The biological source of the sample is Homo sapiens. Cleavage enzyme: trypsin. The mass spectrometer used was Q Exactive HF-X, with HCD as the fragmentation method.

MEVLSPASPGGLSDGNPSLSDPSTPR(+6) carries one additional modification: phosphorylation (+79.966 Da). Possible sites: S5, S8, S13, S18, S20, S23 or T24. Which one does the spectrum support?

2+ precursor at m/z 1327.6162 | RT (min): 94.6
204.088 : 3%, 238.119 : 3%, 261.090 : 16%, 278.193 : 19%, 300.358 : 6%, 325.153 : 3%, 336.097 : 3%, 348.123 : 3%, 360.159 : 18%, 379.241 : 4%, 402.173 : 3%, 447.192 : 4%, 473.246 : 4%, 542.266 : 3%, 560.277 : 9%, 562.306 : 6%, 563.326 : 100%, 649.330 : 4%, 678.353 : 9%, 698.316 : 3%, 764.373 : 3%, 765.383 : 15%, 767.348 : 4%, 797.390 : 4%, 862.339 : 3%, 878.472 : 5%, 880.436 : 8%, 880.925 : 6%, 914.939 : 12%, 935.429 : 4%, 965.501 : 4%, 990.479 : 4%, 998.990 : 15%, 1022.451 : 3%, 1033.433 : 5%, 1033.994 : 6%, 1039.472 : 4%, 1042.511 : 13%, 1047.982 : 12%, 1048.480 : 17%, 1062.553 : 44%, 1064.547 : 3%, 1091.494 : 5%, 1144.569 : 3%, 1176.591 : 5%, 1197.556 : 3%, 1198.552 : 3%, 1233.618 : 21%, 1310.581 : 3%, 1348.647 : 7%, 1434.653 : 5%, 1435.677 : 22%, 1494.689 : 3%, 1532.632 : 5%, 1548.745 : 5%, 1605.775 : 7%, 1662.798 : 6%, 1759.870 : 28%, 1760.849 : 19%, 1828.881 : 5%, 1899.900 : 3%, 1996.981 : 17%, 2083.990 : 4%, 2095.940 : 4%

Result: site S8, MEVLSPAS(ph)PGGLSDGNPSLSDPSTPR(+6). Supporting ion data: b5 at 560.277 and y21 2+ at 1047.982. Fit: S8, not S5. The signal assigned to y18 2+ at 880.436, y14 at 1435.677 and y18 at 1759.870 is compatible with S8 and not with S13. Looking at y10 at 1062.553, y14 at 1435.677 and y18 at 1759.870, the match is with S8, not with S18.

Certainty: 0.99
Assignments: 278.193 y2 +PR(+6), 379.241 y3 +T, 563.326 y5 +PS, 678.353 y6 +D, 765.383 y7 +S, 878.472 y8 +L, 965.501 y9 +S, 1062.553 y10 +P, 1176.591 y11 +N, 1233.618 y12 +G, 1348.647 y13 +D, 1435.677 y14 +S, 1548.745 y15 +L, 1605.775 y16 +G, 1662.798 y17 +G, 1759.870 y18 +P, 880.436 y18 2+, 1047.982 y21 2+ +PAS(ph), 1091.494 y22 2+ +S, 1197.556 y24 2+ +VL, 261.090 b2 +ME, 360.159 b3 +V, 473.246 b4 +L, 560.277 b5 +S, 1828.881 y19-H3PO4, 914.939 y19-H3PO4 2+, 1899.900 y20-H3PO4, 1996.981 y21-H3PO4, 998.990 y21-H3PO4 2+, 1039.472 y21-NH3 2+, 2083.990 y22-H3PO4, 1042.511 y22-H3PO4 2+, 542.266 b5-H2O, 797.390 b8-H3PO4, 1494.689 b16-H3PO4, 336.097 internal PAS(ph), 1048.480 y21 2+ iso1